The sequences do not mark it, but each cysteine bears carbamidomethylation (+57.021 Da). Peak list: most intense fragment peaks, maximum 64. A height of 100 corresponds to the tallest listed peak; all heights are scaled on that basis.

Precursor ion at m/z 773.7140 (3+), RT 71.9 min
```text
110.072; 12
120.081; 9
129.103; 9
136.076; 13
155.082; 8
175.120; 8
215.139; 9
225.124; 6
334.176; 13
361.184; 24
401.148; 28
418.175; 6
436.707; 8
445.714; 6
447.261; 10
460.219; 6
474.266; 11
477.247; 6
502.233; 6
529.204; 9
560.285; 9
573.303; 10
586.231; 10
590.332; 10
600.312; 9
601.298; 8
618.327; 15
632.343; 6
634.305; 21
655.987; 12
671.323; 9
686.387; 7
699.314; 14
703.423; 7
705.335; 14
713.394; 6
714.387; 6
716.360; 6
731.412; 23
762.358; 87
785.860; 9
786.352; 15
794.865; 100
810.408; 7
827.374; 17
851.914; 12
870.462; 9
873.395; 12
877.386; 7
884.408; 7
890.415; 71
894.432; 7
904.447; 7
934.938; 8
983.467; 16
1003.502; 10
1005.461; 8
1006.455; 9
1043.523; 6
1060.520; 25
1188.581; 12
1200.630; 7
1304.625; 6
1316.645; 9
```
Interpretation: VGQGYIIPGMDQGLQGACIGER, 0.99
Formula: C98H159N29O32S2; Error: +2.3 ppm; Share of listed intensity explained: 69%; Organism: Mus musculus; Stretches of unproven order: V1-I6, P8-D11, G20-E21
Peak identities:
175.120  y(1)
361.184  y(3)
474.266  y(4)
634.305  y(5)
705.335  y(6)
762.358  y(7)
890.415  y(8)
445.714  y(8)^2+
1003.502  y(9)
1060.520  y(10)
1188.581  y(11)
794.865  y(15)^2+
618.327  b(6)
731.412  b(7)
1316.645  b(13)
873.395  y(8)-17
436.707  y(8)-18^2+
785.860  y(15)-18^2+
786.352  y(15)-17^2+
600.312  b(6)-18
601.298  b(6)-17
713.394  b(7)-18
714.387  b(7)-17
129.103  a(2)
590.332  a(6)
155.082  internal-PG
334.176  internal-GYI
401.148  internal-PGMD
447.261  internal-GYII
586.231  internal-PGMDQG
136.076  immonium Y

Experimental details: Sample source (organism): Mus musculus. The sample was digested using trypsin. Acquisition details: instrument Orbitrap Exploris 480, fragmentation HCD.